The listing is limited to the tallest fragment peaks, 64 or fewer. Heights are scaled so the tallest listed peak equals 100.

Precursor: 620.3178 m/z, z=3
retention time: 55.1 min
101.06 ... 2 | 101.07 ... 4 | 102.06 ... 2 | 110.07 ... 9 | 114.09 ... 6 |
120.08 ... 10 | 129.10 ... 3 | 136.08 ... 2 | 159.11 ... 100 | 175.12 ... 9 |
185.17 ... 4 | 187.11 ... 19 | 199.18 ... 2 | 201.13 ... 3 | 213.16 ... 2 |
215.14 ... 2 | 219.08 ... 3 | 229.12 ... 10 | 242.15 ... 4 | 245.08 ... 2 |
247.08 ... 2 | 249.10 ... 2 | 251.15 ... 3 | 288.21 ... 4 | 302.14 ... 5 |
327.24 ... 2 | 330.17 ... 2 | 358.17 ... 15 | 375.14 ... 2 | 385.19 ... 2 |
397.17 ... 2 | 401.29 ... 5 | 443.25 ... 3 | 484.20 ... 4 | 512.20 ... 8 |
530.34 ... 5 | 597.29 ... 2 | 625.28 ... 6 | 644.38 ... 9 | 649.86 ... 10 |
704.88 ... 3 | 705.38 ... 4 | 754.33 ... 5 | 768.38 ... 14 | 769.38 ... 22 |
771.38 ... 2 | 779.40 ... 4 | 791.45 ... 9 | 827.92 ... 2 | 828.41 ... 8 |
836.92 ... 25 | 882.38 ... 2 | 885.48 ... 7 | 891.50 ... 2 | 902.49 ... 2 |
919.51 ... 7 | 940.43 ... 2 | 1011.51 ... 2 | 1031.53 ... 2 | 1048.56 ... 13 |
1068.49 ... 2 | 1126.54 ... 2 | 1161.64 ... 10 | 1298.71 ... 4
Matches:
1) SVDMQHLEQFNELLR	99%
Calculated mass: 1857.9043 Da; Precursor error: +14.6 ppm; Bonds covered: 12 of 14; Species: Carnobacterium maltaromaticum; Residues the ladder does not order: S1-V2, M4-Q5
Peaks accounted for: 159.11: a2, 836.92: y13(2+), 187.11: b2, 1048.56: y8, 120.08: immonium F, 649.86: y10(2+), 1161.64: y9, 644.38: y5, 110.07: immonium H, 175.12: y1, 791.45: y6, 512.20: internal DMQH, 828.41: y13-17(2+), 919.51: y7, 530.34: y4, 302.14: b3, 401.29: y3, 705.38: y11-17(2+), 101.07: immonium Q, 779.40: y12(2+), 1298.71: y10, 288.21: y2, 704.88: y11-18(2+), 219.08: internal DM-28, 251.15: internal HL, 397.17: internal MQH, 247.08: internal DM, 940.43: b8, 902.49: y7-17, 1031.53: y8-17, 375.14: internal DMQ, 1068.49: b9, 827.92: y13-18(2+), 102.06: immonium E

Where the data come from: enzyme=trypsin. Fragmentation by HCD; spectra measured on Q Exactive HF-X.